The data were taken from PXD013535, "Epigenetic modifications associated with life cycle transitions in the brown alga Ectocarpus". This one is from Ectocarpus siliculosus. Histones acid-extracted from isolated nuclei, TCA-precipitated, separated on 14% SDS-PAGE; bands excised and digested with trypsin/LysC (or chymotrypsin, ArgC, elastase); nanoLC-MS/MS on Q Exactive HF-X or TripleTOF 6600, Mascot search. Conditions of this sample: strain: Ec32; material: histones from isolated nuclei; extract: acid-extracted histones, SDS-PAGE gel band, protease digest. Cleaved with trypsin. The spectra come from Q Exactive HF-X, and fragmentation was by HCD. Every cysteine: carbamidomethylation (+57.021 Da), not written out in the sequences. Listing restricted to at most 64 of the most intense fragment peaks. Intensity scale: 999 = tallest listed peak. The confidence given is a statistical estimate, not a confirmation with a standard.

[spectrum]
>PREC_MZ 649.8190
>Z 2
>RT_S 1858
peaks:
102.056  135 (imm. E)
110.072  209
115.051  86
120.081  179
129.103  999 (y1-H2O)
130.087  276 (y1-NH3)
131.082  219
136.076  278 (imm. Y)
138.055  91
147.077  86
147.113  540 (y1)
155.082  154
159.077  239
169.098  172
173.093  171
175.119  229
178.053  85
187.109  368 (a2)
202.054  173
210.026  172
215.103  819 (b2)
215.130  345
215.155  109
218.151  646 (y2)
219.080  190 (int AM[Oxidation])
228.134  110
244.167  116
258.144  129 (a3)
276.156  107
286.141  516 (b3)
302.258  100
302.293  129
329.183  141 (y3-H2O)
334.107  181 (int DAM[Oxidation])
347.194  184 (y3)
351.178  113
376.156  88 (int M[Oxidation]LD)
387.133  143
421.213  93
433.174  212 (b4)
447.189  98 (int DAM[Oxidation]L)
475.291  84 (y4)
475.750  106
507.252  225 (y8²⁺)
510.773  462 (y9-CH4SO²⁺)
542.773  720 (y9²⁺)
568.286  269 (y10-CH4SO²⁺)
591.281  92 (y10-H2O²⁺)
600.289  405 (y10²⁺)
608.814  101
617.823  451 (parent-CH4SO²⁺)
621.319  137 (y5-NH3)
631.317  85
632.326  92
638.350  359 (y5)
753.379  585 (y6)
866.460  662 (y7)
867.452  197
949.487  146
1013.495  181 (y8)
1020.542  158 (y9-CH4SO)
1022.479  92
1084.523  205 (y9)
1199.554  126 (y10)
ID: VDAM[Oxidation]LDYKEAK - 99%
Share of listed intensity explained: 71%
Bonds covered: 10 of 10
Species: Ectocarpus siliculosus
Order taken from the database: none